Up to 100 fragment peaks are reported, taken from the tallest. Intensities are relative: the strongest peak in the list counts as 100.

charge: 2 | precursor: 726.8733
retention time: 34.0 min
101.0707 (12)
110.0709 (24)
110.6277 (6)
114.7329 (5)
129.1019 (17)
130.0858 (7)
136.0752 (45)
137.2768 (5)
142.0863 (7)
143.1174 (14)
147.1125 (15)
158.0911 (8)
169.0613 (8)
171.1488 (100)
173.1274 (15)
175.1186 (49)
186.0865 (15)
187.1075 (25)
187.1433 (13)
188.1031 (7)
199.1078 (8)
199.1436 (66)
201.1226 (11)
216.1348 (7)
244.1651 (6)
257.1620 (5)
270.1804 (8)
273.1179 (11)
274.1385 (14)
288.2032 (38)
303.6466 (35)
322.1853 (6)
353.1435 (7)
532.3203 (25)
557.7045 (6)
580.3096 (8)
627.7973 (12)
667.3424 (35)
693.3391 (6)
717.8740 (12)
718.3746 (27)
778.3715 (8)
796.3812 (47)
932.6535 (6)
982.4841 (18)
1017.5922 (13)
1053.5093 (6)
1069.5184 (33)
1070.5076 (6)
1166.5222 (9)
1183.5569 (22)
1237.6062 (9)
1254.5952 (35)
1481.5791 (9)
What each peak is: 136.0752 [imm Y], 158.0911 [y1-17], 171.1488 [a2], 175.1186 [y1], 186.0865 [int(AN)], 199.1436 [b2], 270.1804 [b3], 273.1179 [int(ANS)], 274.1385 [int(SK[+58.0055])], 288.2032 [y2], 580.3096 [y4], 627.7973 [y10^2], 667.3424 [y5], 778.3715 [y6-18], 796.3812 [y6], 982.4841 [y7], 1069.5184 [y8], 1166.5222 [y9-17], 1183.5569 [y9], 1254.5952 [y10]
Sequence: VVANSK[+58.0055]ESYELR [75%]; alternatively other [25%]
Precursor neutral mass: 1451.732 Da

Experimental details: The study's record names Caenorhabditis elegans and Homo sapiens. Proteins were digested with trypsin. The fragmentation method was HCD, and the measurements were made on Q Exactive HF.